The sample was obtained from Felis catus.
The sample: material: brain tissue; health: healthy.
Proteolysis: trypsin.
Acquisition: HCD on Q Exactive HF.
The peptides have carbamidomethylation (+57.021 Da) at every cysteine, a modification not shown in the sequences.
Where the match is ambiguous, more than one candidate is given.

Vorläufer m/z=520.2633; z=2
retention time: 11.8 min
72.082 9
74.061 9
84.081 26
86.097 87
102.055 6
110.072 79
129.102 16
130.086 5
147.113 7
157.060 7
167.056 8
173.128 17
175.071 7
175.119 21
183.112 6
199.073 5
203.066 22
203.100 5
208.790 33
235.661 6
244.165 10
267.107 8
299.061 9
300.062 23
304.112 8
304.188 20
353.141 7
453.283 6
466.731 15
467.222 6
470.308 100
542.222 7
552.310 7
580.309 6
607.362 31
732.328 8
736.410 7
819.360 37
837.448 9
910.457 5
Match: SDTEHPVVR (confidence 99%)
PTMs: none; Formula: C43H70N14O16; Monoisotopic mass: 1038.5094 Da; Error: +2.5 ppm; Backbone bonds with an ion: 5 of 8; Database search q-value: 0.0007; Organism: Felis catus
Peak labels: 470.308 is y4, 110.072 is H immonium, 607.362 is y5, 203.066 is b2, 175.119 is y1, 304.188 is y5++, 74.061 is T immonium, 837.448 is y7, 72.082 is V immonium, 304.112 is b3, 267.107 is EH internal, 736.410 is y6, 175.071 is a2, 453.283 is y4-NH3, 102.055 is E immonium, 235.661 is y4++